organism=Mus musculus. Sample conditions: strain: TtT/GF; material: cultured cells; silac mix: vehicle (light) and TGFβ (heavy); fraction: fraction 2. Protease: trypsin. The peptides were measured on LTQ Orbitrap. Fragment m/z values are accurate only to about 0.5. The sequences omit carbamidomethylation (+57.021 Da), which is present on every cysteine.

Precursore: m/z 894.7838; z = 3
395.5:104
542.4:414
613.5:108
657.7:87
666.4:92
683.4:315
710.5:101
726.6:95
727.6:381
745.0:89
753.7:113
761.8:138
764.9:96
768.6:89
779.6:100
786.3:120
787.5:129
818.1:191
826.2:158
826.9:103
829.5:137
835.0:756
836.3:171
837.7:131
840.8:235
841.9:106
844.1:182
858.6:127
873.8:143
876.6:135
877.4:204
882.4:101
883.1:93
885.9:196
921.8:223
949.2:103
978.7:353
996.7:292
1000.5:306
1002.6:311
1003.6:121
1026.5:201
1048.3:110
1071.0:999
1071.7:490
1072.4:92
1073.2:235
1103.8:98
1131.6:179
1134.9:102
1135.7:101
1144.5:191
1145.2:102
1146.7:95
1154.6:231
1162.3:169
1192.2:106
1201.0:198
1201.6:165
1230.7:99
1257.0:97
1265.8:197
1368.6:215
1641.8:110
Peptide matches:
- AVENPTATEIQDVCSAVGLNAFLEK(+6.02)	99%
Mods: a heavy SILAC label on K25
Error: -0.7 ppm
Matched intensity: 54%
Bond coverage: 12 of 24
Order taken from the database: A1-A7, T8-E9, Q11-V13, C14-A16, V17-G18
Annotated peaks: y3 = 395.5 | y4 = 542.4 | y5 = 613.5 | y6 = 727.6 | y7 = 840.8 | y9 = 996.7 | y16++ = 885.9 | y18++ = 1000.5 | b7 = 683.4 | b10 = 1026.5 | b13 = 1368.6 | b16++ = 844.1 | b19++ = 978.7 | b21++ = 1071.0 | b22++ = 1144.5 | b23++ = 1201.0 | b24++ = 1265.8 | y6-NH3 = 710.5 | b7-NH3 = 666.4 | b16-H2O++ = 835.0 | y14++ or b14++ = 764.9 | b11 or y11 = 1154.6 | y22++ or b23-H2O++ = 1192.2 | y23++ or b24-H2O++ = 1257.0 | y7 M+1 = 841.9